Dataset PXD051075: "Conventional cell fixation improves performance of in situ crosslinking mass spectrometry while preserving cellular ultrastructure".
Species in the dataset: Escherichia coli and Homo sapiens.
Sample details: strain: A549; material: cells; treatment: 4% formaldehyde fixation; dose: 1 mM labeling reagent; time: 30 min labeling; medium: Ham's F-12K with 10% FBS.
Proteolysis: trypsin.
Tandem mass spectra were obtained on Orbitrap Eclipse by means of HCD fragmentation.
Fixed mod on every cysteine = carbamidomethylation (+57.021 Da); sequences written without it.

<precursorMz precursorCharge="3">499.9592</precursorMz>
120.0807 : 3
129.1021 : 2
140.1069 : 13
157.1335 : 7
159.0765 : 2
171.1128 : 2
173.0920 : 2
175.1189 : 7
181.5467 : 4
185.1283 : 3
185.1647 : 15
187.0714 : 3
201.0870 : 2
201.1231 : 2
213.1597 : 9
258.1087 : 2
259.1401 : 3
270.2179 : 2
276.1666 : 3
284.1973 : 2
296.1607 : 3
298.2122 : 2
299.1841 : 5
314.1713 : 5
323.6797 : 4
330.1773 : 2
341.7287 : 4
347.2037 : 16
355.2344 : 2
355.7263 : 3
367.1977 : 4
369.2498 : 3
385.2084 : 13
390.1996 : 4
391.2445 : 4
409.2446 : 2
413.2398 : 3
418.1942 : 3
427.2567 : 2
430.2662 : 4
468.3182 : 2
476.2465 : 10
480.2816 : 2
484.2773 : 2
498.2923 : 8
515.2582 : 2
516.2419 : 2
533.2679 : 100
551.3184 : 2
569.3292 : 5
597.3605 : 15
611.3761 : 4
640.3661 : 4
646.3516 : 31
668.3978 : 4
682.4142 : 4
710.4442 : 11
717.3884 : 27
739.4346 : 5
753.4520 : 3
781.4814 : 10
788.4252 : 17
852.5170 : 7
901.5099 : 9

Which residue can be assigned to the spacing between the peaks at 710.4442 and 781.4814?
They sit 71.0372 apart, and that matches alanine (A) (residue mass 71.0371).

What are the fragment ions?
175.1189: y1, 276.1666: y2, 347.2037: y3, 476.2465: y4, 533.2679: y5, 646.3516: y6, 323.6797: y6^2, 717.3884: y7, 788.4252: y8, 901.5099: y9, 213.1597: b2, 284.1973: b3, 413.2398: b4, 597.3605: b5, 299.1841: b5^2, 710.4442: b6, 355.7263: b6^2, 781.4814: b7, 391.2445: b7^2, 852.5170: b8, 259.1401: y2-NH3, 330.1773: y3-NH3, 515.2582: y5-H2O, 516.2419: y5-NH3, 185.1647: a2, 157.1335: LA-CO internal, 159.0765: GE-CO internal, 171.1128: IG internal, 173.0920: AT internal, 185.1283: LA internal, 187.0714: GE internal, 201.0870: AE internal, 258.1087: GEA internal, 270.2179: K[+56.0262]L-CO internal, 296.1607: EK[+56.0262]-H2O internal, 298.2122: K[+56.0262]L internal, 314.1713: EK[+56.0262] internal, 367.1977: AEK[+56.0262]-H2O internal, 369.2498: K[+56.0262]LA internal, 385.2084: AEK[+56.0262] internal, 409.2446: EK[+56.0262]L-H2O internal, 427.2567: EK[+56.0262]L internal, 498.2923: LAEK[+56.0262] internal

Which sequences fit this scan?
VLAEK[+56.0262]LAAIGEATR 90%